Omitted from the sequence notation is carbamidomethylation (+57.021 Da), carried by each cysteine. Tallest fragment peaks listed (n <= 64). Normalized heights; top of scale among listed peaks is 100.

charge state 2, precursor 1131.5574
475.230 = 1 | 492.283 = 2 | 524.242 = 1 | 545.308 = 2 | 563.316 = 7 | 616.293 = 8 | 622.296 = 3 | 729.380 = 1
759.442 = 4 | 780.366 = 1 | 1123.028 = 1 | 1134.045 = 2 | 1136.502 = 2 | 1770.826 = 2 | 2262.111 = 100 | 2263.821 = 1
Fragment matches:
  492.283 b4
  524.242 y4
  545.308 b5-H2O
  563.316 b5
  759.442 b7
  1123.028 parent-NH3^2
  1770.826 y16
  2262.111 parent
Possible peptides:
- VTYKAPVPTGEVYFADSFDR | 0.60

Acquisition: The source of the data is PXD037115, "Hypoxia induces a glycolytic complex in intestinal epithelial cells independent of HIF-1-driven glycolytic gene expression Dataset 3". Derived from Homo sapiens. The study asks how hypoxia promotes glycolysis beyond HIF-1-driven transcription of glycolytic enzymes. Rate-limiting glycolytic enzymes were immunoprecipitated from Caco-2 intestinal epithelial cells kept in normoxia or hypoxia (1% O2), and their interactomes were analysed by mass spectrometry. The sample: strain: Caco-2; material: cells. Digestion: trypsin. Mass spectrometer: Q Exactive. Charge deconvolution was applied to those fragments whose charge was readable.